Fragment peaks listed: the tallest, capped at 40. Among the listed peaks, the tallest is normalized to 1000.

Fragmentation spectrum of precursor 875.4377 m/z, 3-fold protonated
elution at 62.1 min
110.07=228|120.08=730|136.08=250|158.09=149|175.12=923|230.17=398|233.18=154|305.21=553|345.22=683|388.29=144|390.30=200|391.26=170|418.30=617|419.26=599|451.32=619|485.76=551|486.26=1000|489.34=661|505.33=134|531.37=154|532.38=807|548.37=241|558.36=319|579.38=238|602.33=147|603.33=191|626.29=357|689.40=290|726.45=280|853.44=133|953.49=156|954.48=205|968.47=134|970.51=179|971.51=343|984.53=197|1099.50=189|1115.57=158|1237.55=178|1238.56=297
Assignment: (+304.21)-NPPGFAFVEFEDPRDAADAVR 0.90
Calculated mass: 2623.2992 Da | Observed mass: 2623.291 Da
Peak labels: 120.08: Imm-F; 158.09: y1-NH3; 175.12: y1; 305.21: tag ion; 345.22: y3; 391.26: a1; 419.26: b1; 485.76: y9²⁺; 602.33: y6; 626.29: internal-PRDAAD; 954.48: b14²⁺; 970.51: y9

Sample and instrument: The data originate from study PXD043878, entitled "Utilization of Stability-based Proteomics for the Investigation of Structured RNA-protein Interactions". Sample: Homo sapiens. The sample: strain: LNCaP; material: nuclear lysate. Proteins were proteolysed with trypsin. The mass spectrometer used was Orbitrap Exploris 480, with HCD as the fragmentation method.